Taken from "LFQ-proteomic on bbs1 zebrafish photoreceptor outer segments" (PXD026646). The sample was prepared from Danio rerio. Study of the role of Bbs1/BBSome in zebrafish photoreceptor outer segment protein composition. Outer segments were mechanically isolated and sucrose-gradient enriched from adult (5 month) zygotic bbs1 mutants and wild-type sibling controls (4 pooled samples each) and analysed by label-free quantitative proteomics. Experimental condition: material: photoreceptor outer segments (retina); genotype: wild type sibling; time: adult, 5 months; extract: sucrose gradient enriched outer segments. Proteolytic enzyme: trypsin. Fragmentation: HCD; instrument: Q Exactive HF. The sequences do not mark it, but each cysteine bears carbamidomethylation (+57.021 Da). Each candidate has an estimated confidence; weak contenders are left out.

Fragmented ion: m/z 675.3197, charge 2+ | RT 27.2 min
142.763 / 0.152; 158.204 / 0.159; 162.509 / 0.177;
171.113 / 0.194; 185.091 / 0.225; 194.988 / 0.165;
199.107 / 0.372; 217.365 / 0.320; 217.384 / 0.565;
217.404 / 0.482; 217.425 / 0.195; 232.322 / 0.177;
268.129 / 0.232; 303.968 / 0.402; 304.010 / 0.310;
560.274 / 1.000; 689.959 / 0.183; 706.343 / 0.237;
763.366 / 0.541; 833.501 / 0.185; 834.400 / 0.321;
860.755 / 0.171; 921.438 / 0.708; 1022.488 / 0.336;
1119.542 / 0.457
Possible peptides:
* ETPTSAGPNSFNK (prob. 0.99)
Theoretical neutral mass: 1348.6259 Da; Share of listed intensity explained: 50%; Species: Danio rerio; Measured neutral mass: 1348.625 Da
Identified fragments: y6 = 706.343, y7 +G = 763.366, y8 +A = 834.400, y9 +S = 921.438, y10 +T = 1022.488, y11 +P = 1119.542, y11++ = 560.274, internal TP-CO = 171.113, internal TP = 199.107